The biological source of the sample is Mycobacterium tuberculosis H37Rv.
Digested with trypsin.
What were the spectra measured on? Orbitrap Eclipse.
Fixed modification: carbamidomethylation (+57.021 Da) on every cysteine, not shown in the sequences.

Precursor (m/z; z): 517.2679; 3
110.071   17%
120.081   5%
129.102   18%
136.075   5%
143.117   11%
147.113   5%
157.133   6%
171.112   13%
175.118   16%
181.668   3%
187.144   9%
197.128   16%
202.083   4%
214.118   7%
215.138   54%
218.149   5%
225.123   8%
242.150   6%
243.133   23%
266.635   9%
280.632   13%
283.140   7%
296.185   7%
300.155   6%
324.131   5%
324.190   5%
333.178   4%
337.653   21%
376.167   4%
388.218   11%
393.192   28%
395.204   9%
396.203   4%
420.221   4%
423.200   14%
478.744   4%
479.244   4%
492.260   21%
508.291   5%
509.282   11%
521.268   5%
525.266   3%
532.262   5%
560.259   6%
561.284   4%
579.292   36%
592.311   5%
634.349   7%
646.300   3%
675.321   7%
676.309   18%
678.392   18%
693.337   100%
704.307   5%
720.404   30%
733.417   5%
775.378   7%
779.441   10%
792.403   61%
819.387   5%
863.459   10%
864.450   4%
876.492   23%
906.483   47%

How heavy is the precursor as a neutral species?
Applying (m/z − 1.00728) × 3 yields 1548.782 Da.

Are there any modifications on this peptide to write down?
No, none.

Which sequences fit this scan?
HGEVHNPTGILYGR
Chance of being right: 0.99

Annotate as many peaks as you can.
{"y1": 175.12, "y3": 395.20, "y4": 508.29, "y6": 678.39, "y7": 779.44, "y8": 876.49, "b3": 324.13, "b4": 423.20, "b5": 560.26, "b5++": 280.63, "b6++": 337.65, "a5": 532.26, "imm H": 110.07, "imm Y": 136.08}

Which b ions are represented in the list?
b3, b4, b5 and b6.

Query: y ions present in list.
y1, y3, y4, y6, y7 and y8.